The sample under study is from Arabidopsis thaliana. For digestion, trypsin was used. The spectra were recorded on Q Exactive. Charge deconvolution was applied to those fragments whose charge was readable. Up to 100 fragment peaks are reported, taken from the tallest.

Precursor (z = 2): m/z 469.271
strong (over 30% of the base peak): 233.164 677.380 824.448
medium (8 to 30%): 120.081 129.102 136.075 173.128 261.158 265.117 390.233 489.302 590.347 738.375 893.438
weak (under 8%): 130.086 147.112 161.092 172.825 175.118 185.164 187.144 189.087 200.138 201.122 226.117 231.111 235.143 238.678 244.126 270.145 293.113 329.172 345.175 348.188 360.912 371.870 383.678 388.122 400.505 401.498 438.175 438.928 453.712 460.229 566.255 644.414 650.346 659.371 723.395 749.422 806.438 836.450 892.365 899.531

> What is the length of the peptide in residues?
Length: 9 residues.

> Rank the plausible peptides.
- IFSTVGSVK [near certain, 99%]

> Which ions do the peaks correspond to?
120.081 immonium F, 129.102 y1-18, 130.086 y1-17, 147.112 y1, 161.092 int(ST-28), 173.128 int(TV-28), 189.087 int(ST), 201.122 int(TV), 226.117 int(VGS-18), 233.164 a2, 244.126 int(VGS), 261.158 b2, 345.175 int(STVG), 348.188 b3, 390.233 y4, 489.302 y5, 590.347 y6, 659.371 y7-18, 677.380 y7, 806.438 y8-18, 824.448 y8

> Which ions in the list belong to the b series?
b2 and b3.

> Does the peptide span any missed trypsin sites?
No, none.